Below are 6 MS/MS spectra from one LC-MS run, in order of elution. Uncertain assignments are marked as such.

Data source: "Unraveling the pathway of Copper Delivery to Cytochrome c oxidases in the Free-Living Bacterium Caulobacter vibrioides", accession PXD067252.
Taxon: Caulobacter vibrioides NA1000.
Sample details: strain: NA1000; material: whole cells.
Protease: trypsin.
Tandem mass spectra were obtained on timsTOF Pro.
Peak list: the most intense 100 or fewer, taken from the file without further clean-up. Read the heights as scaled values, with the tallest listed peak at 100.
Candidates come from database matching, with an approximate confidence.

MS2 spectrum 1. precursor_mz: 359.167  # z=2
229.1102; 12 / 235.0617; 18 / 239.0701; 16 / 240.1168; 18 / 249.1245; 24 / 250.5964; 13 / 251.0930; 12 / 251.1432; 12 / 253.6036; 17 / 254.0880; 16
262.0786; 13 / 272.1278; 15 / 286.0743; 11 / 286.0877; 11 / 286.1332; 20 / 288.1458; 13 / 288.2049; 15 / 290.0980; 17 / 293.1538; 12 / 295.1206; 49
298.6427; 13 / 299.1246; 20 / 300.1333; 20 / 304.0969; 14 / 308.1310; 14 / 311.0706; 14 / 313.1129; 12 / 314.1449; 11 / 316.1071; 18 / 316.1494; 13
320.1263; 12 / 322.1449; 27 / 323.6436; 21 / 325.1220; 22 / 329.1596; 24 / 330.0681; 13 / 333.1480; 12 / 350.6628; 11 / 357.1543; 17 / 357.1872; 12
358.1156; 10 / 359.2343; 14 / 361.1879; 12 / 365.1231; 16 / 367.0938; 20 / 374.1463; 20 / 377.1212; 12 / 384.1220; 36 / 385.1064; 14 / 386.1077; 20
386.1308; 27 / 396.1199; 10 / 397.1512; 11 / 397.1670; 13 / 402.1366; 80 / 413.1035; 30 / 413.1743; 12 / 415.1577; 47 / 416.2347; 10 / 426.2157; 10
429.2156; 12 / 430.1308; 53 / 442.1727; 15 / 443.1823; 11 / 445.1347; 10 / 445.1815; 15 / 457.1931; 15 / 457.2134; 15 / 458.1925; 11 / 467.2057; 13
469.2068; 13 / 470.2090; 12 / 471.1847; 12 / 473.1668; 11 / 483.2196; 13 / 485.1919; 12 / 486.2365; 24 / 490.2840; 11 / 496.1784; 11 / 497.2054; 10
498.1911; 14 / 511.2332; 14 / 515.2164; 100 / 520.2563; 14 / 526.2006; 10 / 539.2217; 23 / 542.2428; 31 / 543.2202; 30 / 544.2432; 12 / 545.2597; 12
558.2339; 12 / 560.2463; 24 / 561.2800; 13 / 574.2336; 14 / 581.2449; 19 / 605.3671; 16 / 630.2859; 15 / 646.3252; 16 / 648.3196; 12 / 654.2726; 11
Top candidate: no peptide assigned

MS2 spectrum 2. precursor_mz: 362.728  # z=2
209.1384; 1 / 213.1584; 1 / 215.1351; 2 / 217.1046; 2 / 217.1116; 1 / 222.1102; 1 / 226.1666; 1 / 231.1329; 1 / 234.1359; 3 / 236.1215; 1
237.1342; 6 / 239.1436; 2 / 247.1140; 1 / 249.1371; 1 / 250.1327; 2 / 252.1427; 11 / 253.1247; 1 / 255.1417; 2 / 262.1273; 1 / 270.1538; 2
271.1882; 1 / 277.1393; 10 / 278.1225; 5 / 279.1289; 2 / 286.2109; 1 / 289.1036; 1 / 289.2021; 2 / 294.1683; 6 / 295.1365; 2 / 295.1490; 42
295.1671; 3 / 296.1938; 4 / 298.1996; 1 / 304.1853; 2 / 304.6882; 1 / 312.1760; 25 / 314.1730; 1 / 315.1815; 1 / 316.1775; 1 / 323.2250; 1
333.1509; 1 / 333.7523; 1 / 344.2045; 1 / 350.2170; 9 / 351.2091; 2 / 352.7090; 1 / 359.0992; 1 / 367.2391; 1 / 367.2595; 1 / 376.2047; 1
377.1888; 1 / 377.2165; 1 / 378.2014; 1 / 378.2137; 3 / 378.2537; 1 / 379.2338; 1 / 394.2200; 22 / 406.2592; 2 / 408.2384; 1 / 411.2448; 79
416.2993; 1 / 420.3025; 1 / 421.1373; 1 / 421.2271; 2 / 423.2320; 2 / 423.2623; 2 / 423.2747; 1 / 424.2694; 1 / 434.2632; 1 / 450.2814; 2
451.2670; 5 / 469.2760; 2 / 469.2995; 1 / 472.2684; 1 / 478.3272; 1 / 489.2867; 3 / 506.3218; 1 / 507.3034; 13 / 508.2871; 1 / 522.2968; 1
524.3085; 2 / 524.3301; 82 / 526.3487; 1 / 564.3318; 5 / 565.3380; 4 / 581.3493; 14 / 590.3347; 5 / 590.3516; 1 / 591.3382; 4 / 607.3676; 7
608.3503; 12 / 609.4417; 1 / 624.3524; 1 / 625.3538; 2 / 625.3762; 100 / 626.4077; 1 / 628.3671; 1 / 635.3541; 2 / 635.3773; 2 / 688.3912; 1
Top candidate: unknown

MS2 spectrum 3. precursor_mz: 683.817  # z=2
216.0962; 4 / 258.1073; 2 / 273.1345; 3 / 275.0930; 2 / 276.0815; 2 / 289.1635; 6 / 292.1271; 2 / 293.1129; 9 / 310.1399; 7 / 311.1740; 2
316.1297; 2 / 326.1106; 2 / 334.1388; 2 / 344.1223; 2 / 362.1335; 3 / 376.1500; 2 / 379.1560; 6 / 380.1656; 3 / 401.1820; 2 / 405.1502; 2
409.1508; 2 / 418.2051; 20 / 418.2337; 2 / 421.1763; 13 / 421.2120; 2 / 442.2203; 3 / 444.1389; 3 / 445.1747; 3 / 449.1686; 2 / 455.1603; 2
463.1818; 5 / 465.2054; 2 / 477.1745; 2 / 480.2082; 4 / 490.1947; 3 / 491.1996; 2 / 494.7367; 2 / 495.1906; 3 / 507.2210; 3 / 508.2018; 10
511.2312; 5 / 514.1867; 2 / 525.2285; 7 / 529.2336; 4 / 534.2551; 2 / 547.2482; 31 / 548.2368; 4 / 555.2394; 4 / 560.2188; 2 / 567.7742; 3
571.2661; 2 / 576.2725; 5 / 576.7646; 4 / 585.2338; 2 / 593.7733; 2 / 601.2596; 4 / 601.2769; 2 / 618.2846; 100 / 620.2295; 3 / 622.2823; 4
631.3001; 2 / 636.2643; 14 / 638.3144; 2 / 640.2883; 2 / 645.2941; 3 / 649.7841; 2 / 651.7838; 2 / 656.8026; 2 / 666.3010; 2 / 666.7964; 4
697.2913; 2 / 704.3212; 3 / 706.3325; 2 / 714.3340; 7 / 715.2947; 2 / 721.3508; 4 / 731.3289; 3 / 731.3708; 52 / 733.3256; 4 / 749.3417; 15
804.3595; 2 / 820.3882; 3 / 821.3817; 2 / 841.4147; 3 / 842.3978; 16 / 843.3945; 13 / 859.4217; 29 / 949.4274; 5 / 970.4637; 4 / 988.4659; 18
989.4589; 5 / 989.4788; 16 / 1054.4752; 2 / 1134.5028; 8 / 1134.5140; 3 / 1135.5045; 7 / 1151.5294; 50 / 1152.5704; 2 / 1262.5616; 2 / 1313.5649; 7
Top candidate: not identified

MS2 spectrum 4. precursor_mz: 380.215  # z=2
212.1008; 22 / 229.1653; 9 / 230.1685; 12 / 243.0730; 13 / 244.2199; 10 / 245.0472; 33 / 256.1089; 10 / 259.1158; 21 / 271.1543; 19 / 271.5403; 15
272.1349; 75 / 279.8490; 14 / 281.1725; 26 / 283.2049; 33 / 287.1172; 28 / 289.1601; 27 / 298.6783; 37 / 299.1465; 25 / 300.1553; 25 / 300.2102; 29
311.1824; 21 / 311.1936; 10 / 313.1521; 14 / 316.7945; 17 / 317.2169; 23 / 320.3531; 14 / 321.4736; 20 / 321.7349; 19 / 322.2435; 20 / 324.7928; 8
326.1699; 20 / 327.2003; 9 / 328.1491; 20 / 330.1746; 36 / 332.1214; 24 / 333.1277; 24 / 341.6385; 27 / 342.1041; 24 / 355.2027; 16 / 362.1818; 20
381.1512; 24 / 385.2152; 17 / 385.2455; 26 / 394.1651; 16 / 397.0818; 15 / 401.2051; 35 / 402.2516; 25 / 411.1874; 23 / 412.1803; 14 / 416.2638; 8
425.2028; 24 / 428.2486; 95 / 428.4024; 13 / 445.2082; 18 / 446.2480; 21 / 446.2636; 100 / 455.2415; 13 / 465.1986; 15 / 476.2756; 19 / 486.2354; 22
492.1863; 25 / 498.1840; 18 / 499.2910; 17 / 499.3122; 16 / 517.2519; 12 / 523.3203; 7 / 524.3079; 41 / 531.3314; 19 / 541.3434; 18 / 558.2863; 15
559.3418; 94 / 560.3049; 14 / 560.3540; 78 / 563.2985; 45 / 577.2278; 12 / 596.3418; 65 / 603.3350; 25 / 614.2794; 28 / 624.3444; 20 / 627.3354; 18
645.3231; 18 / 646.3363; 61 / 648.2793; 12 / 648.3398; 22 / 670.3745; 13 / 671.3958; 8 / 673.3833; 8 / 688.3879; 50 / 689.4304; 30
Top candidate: no reliable match

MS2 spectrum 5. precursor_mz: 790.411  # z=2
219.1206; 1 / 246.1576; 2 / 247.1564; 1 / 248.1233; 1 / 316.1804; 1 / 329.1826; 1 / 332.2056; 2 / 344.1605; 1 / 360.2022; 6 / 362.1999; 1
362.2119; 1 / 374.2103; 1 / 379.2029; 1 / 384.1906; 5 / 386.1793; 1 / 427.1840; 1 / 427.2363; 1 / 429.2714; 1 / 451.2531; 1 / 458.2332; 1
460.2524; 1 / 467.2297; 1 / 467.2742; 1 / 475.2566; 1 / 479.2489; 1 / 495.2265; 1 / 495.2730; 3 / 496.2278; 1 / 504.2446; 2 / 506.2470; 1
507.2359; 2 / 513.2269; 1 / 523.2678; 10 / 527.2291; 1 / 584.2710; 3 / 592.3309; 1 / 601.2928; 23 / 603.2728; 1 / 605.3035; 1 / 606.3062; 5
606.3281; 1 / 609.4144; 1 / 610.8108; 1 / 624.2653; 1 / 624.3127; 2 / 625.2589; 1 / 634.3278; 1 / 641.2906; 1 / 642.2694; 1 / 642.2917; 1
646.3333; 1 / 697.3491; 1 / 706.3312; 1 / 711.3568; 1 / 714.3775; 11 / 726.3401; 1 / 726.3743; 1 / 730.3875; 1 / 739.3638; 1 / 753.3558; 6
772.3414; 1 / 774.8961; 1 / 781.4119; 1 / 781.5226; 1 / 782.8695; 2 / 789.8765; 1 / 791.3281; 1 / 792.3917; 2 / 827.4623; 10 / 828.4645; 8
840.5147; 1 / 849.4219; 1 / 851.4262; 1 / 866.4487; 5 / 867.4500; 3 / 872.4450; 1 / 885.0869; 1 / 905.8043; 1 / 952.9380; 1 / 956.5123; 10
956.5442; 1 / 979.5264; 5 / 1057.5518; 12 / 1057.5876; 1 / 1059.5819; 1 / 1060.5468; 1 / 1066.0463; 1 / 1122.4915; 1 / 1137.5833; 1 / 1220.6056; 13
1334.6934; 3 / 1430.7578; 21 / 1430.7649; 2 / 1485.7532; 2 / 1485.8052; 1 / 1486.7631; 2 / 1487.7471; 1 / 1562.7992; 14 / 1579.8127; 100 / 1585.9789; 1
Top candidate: none found

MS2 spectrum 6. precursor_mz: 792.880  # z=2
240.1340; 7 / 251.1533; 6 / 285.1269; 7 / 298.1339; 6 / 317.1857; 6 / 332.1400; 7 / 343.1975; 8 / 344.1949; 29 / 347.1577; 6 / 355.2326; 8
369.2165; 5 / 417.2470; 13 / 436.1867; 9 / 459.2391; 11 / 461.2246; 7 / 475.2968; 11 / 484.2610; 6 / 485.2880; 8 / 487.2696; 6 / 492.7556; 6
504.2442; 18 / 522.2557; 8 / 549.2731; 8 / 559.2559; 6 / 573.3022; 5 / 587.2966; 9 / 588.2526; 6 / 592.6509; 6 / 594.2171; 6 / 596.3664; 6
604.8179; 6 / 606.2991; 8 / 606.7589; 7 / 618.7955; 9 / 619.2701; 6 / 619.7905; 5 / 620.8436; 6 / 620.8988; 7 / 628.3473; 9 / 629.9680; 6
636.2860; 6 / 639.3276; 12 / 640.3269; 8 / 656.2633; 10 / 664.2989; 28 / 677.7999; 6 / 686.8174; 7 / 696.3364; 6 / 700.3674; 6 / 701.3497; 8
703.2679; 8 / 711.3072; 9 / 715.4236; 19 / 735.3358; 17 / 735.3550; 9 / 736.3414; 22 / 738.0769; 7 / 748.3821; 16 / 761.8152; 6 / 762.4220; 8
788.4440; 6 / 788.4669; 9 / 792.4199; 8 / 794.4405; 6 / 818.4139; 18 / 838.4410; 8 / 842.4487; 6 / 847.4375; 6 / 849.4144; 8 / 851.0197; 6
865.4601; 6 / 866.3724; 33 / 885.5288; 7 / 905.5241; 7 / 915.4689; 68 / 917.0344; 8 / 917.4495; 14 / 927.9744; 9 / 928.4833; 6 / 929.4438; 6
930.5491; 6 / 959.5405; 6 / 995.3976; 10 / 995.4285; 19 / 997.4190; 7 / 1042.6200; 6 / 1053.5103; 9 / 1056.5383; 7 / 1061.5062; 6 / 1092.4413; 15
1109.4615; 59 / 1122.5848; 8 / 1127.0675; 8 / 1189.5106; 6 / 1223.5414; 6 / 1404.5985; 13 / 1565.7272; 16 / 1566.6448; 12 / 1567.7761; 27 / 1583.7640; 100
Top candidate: unknown
Part of the spectrum fits: ITFINEMADLC(cam)EK/2 at m/z 792.38, with y3 436.19; y4 549.27; y5 664.30; y6 735.34; b7 849.41; y7 866.37; y9 1109.46